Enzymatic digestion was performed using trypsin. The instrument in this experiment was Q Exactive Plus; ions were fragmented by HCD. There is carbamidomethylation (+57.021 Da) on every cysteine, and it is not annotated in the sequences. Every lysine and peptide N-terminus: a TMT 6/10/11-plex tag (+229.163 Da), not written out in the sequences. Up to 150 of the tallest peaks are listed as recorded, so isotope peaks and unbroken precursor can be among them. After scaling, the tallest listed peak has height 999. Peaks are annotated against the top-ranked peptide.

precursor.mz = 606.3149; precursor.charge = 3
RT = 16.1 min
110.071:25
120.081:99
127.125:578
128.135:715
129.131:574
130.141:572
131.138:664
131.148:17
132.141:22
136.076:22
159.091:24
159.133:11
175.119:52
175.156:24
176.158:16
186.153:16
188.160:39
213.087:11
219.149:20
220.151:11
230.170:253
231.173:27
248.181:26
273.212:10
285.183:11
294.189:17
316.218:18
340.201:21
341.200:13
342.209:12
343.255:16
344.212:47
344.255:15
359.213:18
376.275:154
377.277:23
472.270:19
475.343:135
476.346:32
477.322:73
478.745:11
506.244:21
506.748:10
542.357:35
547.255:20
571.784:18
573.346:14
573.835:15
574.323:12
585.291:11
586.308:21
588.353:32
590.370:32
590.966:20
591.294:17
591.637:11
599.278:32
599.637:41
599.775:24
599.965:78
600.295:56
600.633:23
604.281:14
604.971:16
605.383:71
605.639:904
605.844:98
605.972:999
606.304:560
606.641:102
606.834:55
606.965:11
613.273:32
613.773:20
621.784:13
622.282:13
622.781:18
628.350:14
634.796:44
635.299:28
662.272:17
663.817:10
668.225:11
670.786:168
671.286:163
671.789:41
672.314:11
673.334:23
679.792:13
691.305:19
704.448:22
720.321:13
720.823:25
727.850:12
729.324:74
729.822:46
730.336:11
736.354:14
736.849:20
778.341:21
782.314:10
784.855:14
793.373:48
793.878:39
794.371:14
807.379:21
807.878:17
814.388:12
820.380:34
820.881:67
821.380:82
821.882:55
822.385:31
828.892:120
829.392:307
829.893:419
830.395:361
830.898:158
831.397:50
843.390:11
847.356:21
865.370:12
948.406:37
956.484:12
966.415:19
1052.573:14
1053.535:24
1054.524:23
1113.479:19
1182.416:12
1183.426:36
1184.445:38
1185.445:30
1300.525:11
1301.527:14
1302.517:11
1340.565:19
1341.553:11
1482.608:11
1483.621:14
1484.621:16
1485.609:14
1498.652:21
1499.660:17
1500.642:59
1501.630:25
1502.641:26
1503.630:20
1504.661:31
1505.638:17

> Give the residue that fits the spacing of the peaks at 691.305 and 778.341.
A difference of 87.036 is observed; it matches serine (S), residue mass 87.032.

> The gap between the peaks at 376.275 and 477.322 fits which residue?
They sit 101.047 apart, and that matches threonine (T) (residue mass 101.048).

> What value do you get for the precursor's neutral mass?
Neutral mass: 1815.923 Da; formula: (m/z − 1.00728) × 3.

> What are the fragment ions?
376.28 [y1 +K]; 477.32 [y2 +T]; 704.45 [y4 +VQ]; 547.26 [b3 +SDN(+0.98)]; 604.28 [b4 +G]; 691.31 [b5 +S]; 778.34 [b6 +S]; 865.37 [b7 +S]; 966.42 [b8 +T]; 1113.48 [b9 +F]; 588.35 [y3-17]; 294.19 [y3-18^2+]; 344.21 [y4-17^2+]; 847.36 [b7-18]; 948.41 [b8-18]; 120.08 [imm(F)]; 230.17 [tag ion]; 127.13 [reporter]; 128.14 [reporter]; 129.13 [reporter]; 130.14 [reporter]; 131.14 [reporter]; 131.15 [reporter]; 132.14 [reporter iso1]; 231.17 [tag ion iso1]; 377.28 [y1 iso1]

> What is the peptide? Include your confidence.
SDN(+0.98)GSSSTFVQTK (95%)

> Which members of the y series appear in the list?
y1, y2 and y4.

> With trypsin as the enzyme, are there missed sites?
No.

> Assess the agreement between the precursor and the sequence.
The theoretical m/z is 606.3158, which gives an error of -1.5 ppm.

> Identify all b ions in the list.
b3, b4, b5, b6, b7, b8 and b9.